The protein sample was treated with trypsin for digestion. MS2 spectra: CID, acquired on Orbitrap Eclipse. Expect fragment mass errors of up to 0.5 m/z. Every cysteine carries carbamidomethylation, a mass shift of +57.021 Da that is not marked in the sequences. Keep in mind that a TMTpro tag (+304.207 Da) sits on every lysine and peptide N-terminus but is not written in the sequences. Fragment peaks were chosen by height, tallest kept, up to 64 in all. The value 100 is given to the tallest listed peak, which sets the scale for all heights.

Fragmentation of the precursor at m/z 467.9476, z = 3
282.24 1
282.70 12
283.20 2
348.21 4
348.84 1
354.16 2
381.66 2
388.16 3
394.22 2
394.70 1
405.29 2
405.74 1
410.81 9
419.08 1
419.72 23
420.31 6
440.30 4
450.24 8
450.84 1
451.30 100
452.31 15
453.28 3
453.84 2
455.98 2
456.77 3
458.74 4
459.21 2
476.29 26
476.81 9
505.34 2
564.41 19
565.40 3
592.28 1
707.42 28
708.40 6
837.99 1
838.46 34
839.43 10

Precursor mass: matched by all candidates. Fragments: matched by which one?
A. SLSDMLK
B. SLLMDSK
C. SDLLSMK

A = SLSDMLK.

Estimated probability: 0.99
Peak assignments: 282.70: y2^2+, 348.21: y3^2+, 354.16: b4^2+, 410.81: b5-H2O^2+, 419.72: b5^2+, 440.30: y5-H2O^2+, 451.30: y1, 452.31: y1 isotope, 476.29: b6^2+, 564.41: y2, 565.40: y2 isotope, 707.42: b4, 708.40: b4 isotope, 838.46: b5, 839.43: b5 isotope